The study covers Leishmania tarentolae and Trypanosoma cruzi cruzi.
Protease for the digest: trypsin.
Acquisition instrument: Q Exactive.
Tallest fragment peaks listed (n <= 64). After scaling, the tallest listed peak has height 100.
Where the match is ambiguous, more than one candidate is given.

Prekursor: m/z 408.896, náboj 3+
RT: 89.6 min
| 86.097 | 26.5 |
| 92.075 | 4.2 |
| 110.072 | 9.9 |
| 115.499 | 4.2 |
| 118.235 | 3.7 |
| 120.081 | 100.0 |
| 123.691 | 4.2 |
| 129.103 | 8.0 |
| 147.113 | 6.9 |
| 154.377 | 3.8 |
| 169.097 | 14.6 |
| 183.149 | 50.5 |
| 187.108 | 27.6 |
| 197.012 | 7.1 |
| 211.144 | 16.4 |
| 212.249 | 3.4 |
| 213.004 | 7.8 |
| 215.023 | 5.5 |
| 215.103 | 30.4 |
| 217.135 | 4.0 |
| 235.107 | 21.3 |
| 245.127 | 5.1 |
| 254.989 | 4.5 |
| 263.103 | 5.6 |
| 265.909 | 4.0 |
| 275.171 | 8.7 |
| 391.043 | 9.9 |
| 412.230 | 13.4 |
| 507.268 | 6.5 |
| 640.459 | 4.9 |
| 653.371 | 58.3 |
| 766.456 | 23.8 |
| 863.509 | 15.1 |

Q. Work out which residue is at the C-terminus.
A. K = lysine.

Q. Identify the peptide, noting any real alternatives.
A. VDFPIGALHGAK
Match confidence: firm, 99%

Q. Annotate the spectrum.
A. 86.097 imm(L/I), 110.072 imm(H), 120.081 imm(F), 129.103 y1-H2O, 147.113 y1, 183.149 internal PI-CO, 187.108 a2, 211.144 internal PI, 215.103 b2, 217.135 internal FP-CO, 235.107 internal DF-CO, 245.127 internal FP, 263.103 internal DF, 275.171 y3, 412.230 y4, 653.371 y7, 766.456 y8, 863.509 y9

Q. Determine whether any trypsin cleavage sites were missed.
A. No missed sites.

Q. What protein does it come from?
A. Uncharacterized protein (LtaPh_3427800, A0A640KTJ7, Leishmania tarentolae), residues 102 to 113.

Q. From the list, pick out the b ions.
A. b2.

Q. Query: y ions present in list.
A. y1, y3, y4, y7, y8 and y9.